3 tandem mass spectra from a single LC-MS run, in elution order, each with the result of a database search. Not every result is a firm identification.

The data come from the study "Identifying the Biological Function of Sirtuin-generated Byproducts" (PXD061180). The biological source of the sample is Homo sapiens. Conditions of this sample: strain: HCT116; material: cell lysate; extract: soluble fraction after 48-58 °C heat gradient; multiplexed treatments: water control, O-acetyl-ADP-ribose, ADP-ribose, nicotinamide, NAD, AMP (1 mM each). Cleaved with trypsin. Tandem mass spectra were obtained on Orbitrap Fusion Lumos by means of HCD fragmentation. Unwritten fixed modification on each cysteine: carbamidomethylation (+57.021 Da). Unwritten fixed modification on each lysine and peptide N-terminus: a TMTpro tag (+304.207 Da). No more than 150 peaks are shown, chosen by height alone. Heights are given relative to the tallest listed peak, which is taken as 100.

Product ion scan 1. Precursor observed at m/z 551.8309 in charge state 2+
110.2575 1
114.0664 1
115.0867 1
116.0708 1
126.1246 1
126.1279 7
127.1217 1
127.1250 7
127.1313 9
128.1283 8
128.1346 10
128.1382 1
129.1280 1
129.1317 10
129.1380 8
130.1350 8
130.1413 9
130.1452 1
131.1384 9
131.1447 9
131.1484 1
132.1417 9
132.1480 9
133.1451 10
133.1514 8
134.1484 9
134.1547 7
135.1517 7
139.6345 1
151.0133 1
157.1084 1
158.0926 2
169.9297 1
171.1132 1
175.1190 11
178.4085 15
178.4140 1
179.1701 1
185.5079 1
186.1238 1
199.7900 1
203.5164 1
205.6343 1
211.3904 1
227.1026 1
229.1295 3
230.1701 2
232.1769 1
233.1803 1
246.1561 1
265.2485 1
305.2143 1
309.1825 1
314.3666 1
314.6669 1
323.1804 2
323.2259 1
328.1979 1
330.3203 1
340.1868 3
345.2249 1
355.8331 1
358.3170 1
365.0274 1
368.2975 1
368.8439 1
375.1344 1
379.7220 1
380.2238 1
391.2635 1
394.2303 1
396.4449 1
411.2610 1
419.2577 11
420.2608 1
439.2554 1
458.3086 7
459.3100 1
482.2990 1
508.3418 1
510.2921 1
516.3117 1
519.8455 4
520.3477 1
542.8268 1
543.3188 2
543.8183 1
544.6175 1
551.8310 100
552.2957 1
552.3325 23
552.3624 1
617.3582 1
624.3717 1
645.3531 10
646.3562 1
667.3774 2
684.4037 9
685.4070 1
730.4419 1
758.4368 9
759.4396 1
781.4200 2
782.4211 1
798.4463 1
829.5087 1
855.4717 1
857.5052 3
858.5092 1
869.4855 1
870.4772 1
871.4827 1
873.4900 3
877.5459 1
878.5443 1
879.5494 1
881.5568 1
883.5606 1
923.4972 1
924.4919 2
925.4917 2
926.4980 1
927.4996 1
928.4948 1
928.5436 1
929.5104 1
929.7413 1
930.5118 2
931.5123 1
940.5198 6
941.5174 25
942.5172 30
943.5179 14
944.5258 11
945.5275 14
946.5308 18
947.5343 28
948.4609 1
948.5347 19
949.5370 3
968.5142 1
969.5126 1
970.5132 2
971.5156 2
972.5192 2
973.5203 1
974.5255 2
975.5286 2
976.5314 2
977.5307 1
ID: NPELVAR
Reliability: uncertain
Next best: NPEIVAR (uncertain)
Peak labels (top candidate):
- reporter ion, 126.1246
- reporter ion, 126.1279
- reporter ion, 127.1217
- reporter ion, 127.1250
- reporter ion, 127.1313
- reporter ion, 128.1283
- reporter ion, 128.1346
- reporter ion, 128.1382
- reporter ion, 129.1280
- reporter ion, 129.1317
- reporter ion, 129.1380
- reporter ion, 130.1350
- reporter ion, 130.1413
- reporter ion, 130.1452
- reporter ion, 131.1384
- reporter ion, 131.1447
- reporter ion, 131.1484
- reporter ion, 132.1417
- reporter ion, 132.1480
- reporter ion, 133.1451
- reporter ion, 133.1514
- reporter ion, 134.1484
- reporter ion, 134.1547
- reporter ion, 135.1517
- y_1-H2O, 157.1084
- y_1-NH3, 158.0926
- y_1, 175.1190
- y_2-NH3, 229.1295
- y_2, 246.1561
- intact tag, 305.2143
- y_3-NH3, 328.1979
- PEL internal, 340.1868
- y_3, 345.2249
- a_1, 391.2635
- b_1, 419.2577
- b_1+i, 420.2608
- PELV internal, 439.2554
- y_4, 458.3086
- y_4+i, 459.3100
- PELVA internal, 510.2921
- b_2, 516.3117
- prec-H2O²⁺, 542.8268
- prec-NH3²⁺, 543.3188
- prec-NH3²⁺+i, 543.8183
- prec²⁺, 551.8310
- prec²⁺+i, 552.3325
- a_3, 617.3582
- b_3, 645.3531
- b_3+i, 646.3562
- y_6-NH3, 667.3774
- y_6, 684.4037
- y_6+i, 685.4070
- a_4, 730.4419
- b_4, 758.4368
- b_4+i, 759.4396
- a_5, 829.5087
- b_5, 857.5052
- b_5+i, 858.5092
- b_6, 928.5436

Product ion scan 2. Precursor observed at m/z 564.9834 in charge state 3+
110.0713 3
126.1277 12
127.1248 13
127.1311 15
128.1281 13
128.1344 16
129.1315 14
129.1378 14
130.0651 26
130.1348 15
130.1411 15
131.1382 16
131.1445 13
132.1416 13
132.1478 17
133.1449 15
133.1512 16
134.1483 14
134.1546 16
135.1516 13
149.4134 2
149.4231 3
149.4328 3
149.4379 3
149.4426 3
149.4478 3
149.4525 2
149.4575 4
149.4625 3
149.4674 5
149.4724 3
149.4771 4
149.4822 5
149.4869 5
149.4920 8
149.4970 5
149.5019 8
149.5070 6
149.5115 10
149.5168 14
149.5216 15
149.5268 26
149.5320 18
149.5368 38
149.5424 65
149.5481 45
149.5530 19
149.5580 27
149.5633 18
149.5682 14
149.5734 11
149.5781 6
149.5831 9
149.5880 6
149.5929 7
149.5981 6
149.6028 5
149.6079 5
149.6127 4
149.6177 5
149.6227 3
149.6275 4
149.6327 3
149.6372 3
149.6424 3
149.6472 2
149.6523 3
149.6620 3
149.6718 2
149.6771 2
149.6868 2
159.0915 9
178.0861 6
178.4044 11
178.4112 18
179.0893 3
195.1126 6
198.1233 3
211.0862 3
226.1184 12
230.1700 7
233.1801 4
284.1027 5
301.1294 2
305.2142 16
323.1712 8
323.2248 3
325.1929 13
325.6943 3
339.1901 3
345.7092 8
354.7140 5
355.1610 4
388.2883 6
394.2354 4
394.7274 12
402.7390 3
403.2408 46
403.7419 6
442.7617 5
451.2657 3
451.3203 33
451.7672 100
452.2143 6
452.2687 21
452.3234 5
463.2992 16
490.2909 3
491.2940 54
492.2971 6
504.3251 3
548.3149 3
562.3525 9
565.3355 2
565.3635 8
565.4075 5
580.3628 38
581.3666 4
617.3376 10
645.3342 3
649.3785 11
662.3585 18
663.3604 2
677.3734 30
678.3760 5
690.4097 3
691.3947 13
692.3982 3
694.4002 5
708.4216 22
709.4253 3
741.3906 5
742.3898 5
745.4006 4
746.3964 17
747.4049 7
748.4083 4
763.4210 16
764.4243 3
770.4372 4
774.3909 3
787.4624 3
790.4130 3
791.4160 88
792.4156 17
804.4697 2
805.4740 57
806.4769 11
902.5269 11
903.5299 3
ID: WWNPPQEK
Reliability: secure
Intensity explained: 58%
Bond coverage: 7 of 7
Source protein: PALM2-AKAP2 fusion protein (PALM2AKAP2, Q9Y2D5)
Peak labels:
- reporter ion, 126.1277
- reporter ion, 127.1248
- reporter ion, 127.1311
- reporter ion, 128.1281
- reporter ion, 128.1344
- reporter ion, 129.1315
- reporter ion, 129.1378
- reporter ion, 130.1348
- reporter ion, 130.1411
- reporter ion, 131.1382
- reporter ion, 131.1445
- reporter ion, 132.1416
- reporter ion, 132.1478
- reporter ion, 133.1449
- reporter ion, 133.1512
- reporter ion, 134.1483
- reporter ion, 134.1546
- reporter ion, 135.1516
- imm. W, 159.0915
- PP internal, 195.1126
- PQ-CO internal, 198.1233
- PQ internal, 226.1184
- WN internal, 301.1294
- intact tag, 305.2142
- PPQ internal, 323.1712
- y_3-H2O²⁺, 345.7092
- y_3²⁺, 354.7140
- PQE internal, 355.1610
- y_4-H2O²⁺, 394.2354
- y_4-NH3²⁺, 394.7274
- y_4²⁺, 403.2408
- y_4²⁺+i, 403.7419
- y_5-H2O²⁺, 442.7617
- y_1, 451.3203
- y_5²⁺, 451.7672
- PPQE internal, 452.2143
- y_5²⁺+i, 452.2687
- a_1, 463.2992
- b_1, 491.2940
- b_1+i, 492.2971
- y_2-H2O, 562.3525
- y_2, 580.3628
- y_2+i, 581.3666
- a_2, 649.3785
- b_2, 677.3734
- b_2+i, 678.3760
- y_3-H2O, 690.4097
- y_3-NH3, 691.3947
- y_3-NH3+i, 692.3982
- y_3, 708.4216
- y_3+i, 709.4253
- a_3, 763.4210
- a_3+i, 764.4243
- b_3-NH3, 774.3909
- y_4-H2O, 787.4624
- b_3, 791.4160
- b_3+i, 792.4156
- y_4, 805.4740
- y_4+i, 806.4769
- y_5, 902.5269
- y_5+i, 903.5299

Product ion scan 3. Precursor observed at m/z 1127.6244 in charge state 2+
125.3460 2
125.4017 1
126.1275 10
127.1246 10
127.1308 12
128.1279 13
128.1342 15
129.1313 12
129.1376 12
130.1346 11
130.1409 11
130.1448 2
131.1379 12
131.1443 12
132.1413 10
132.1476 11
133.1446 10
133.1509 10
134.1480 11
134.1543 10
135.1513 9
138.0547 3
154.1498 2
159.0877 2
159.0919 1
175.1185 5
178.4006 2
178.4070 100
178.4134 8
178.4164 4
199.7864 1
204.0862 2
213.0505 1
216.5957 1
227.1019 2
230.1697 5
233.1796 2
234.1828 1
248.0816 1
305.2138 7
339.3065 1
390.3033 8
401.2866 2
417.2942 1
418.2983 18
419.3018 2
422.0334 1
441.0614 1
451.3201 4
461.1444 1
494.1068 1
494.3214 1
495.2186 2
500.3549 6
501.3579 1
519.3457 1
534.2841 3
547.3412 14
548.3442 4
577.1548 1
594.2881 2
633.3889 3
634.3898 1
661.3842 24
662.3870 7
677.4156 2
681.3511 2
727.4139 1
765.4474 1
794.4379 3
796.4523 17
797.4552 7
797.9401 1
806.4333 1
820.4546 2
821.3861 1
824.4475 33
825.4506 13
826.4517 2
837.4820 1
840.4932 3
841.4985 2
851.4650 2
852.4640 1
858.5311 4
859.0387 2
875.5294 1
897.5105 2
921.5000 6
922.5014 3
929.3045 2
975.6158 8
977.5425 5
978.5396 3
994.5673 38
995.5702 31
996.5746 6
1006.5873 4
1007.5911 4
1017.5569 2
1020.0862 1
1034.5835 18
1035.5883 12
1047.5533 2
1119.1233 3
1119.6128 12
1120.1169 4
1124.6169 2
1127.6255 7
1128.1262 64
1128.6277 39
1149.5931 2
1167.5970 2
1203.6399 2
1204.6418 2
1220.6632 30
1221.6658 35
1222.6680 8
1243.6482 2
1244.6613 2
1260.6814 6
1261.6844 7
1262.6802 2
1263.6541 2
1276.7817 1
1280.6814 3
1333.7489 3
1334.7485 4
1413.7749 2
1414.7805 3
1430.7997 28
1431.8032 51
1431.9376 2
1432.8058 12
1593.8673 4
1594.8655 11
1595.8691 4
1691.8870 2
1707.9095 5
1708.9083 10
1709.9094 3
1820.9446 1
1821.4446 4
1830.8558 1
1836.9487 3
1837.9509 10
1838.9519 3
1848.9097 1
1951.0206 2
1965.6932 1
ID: LENYPIPEPGPNEVLLR
Reliability: secure
Intensity explained: 60%
Bond coverage: 12 of 16
Source protein: Sorbitol dehydrogenase (SORD, Q00796)
Peak labels:
- reporter ion, 126.1275
- reporter ion, 127.1246
- reporter ion, 127.1308
- reporter ion, 128.1279
- reporter ion, 128.1342
- reporter ion, 129.1313
- reporter ion, 129.1376
- reporter ion, 130.1346
- reporter ion, 130.1409
- reporter ion, 130.1448
- reporter ion, 131.1379
- reporter ion, 131.1443
- reporter ion, 132.1413
- reporter ion, 132.1476
- reporter ion, 133.1446
- reporter ion, 133.1509
- reporter ion, 134.1480
- reporter ion, 134.1543
- reporter ion, 135.1513
- y_1, 175.1185
- PE internal, 227.1019
- intact tag, 305.2138
- a_1, 390.3033
- y_3, 401.2866
- b_1, 418.2983
- b_1+i, 419.3018
- PGPNE internal, 495.2186
- y_4, 500.3549
- y_4+i, 501.3579
- a_2, 519.3457
- b_2, 547.3412
- b_2+i, 548.3442
- PGPNEV internal, 594.2881
- a_3, 633.3889
- a_3+i, 634.3898
- b_3, 661.3842
- b_3+i, 662.3870
- a_4, 796.4523
- a_4+i, 797.4552
- b_4-H2O, 806.4333
- b_4, 824.4475
- b_4+i, 825.4506
- b_4+2i, 826.4517
- y_7, 840.4932
- y_7+i, 841.4985
- y_8, 897.5105
- b_5, 921.5000
- b_5+i, 922.5014
- y_9-NH3, 977.5425
- y_9-NH3+i, 978.5396
- y_9, 994.5673
- y_9+i, 995.5702
- y_9+2i, 996.5746
- a_6, 1006.5873
- a_6+i, 1007.5911
- b_6-NH3, 1017.5569
- b_6, 1034.5835
- b_6+i, 1035.5883
- prec²⁺, 1127.6255
- y_11-NH3, 1203.6399
- y_11-NH3+i, 1204.6418
- y_11, 1220.6632
- y_11+i, 1221.6658
- y_11+2i, 1222.6680
- b_8-NH3, 1243.6482
- b_8-NH3+i, 1244.6613
- b_8, 1260.6814
- b_8+i, 1261.6844
- b_8+2i, 1262.6802
- y_12, 1333.7489
- y_12+i, 1334.7485
- y_13-NH3, 1413.7749
- y_13, 1430.7997
- y_14, 1593.8673
- y_15, 1707.9095
- y_16, 1836.9487